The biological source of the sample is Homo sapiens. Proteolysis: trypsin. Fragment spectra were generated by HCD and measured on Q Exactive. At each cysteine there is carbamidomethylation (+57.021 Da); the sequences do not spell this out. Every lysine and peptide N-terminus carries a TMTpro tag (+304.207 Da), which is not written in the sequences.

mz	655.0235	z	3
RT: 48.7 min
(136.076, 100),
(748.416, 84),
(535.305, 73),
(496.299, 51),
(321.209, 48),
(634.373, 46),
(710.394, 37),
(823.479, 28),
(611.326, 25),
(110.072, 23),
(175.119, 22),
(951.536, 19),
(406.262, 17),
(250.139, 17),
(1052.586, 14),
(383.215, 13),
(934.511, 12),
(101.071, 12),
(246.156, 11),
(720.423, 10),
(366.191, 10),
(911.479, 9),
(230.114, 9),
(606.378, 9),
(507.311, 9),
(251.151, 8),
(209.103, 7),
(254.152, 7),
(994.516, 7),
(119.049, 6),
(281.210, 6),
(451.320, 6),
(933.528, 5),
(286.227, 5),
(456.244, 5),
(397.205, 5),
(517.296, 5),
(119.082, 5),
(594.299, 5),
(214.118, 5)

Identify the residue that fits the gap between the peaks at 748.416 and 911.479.
Subtraction gives 163.063, which matches the residue mass of tyrosine (Y) (163.063).

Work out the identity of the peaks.
101.07: imm Q, 110.07: imm H, 136.08: imm Y, 175.12: y1+, 209.10: int HA, 214.12: int VN, 230.11: int TQ, 246.16: y2+, 251.15: int LH, 366.19: y3-NH3+, 383.22: y3+, 406.26: b1+, 456.24: int QLVD, 496.30: y4+, 507.31: a2+, 517.30: b2-H2O+, 535.31: b2+, 594.30: y5-NH3+, 606.38: a3+, 611.33: y5+, 634.37: b3+, 710.39: y6+, 720.42: a4+, 748.42: b4+, 823.48: y7+, 911.48: b5+, 933.53: y8-H2O+, 934.51: y8-NH3+, 951.54: y8+, 994.52: b6-H2O+, 1052.59: y9+

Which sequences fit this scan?
TEVNYTQLVDLHAR (99%)

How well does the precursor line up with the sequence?
A theoretical m/z of 655.0238 puts the error at -0.4 ppm.